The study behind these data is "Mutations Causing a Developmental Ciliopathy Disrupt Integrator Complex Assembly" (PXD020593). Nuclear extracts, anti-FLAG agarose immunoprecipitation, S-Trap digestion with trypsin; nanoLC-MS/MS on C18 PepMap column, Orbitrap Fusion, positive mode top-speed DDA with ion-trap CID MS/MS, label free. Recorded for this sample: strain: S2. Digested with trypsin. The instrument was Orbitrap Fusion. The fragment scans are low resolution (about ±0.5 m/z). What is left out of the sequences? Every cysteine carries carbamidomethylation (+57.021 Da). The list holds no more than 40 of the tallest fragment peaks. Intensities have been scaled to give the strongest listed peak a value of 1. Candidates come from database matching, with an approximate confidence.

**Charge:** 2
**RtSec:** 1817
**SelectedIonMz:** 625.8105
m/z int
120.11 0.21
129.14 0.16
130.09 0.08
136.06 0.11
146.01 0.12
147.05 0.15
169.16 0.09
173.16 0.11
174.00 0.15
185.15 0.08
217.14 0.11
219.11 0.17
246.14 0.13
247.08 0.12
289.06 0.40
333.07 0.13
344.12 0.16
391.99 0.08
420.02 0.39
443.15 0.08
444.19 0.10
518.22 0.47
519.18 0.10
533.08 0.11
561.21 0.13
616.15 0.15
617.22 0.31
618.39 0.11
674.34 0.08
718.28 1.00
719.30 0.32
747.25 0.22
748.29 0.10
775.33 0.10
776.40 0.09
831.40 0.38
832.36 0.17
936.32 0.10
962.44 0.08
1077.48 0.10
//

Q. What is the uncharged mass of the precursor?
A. It comes to 1249.606 Da, via (m/z − 1.00728) × 2.

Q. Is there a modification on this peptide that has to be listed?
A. Yes. Modification list: acetylation on the N-terminus.

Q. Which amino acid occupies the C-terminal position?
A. K (lysine).

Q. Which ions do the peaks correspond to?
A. 147.05 y1 | 246.14 y2 | 333.07 y3 | 518.22 y5 | 718.28 y7 | 831.40 y8 | 962.44 y9 | 1077.48 y10 | 174.00 b1 | 289.06 b2 | 420.02 b3 | 533.08 b4 | 443.15 y4-H2O | 444.19 y4-NH3 | 616.15 b5-H2O | 146.01 a1 | 391.99 a3 | 519.18 y5 13C | 719.30 y7 13C | 832.36 y8 13C

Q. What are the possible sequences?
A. (+42.01)-MDMITVGQSVK
Estimated probability: 0.99
Other possibilities: none

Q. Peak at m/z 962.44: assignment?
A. The m/z 962.44 peak is y9, meaning the last 9 residues (MITVGQSVK), charge 1+.